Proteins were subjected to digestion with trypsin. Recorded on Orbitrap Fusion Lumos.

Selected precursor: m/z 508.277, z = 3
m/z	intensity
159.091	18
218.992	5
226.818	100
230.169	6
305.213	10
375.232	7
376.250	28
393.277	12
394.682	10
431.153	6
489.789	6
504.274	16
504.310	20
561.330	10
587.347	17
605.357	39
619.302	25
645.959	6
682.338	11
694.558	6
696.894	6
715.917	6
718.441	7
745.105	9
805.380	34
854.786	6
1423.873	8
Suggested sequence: [TMTpro]-AQTLWDELSR
Match probability: 0.99
Modifications: a TMTpro tag on the N-terminus
Formula: C61[13C]7H108N16[15N]2O21
Calculated mass: 1521.8112 Da
Intensity explained: 55%
Measured neutral mass: 1521.809 Da
Residues whose order the peaks leave open: L8-R10
Assignments: 159.09: W immonium | 305.21: intact tag | 375.23: y3+ | 376.25: b1+ | 394.68: y6-NH3++ | 431.15: internal WDE | 504.27: y4+ | 504.31: b2+ | 587.35: b3-H2O+ | 605.36: b3+ | 619.30: y5+ | 718.44: b4+ | 805.38: y6+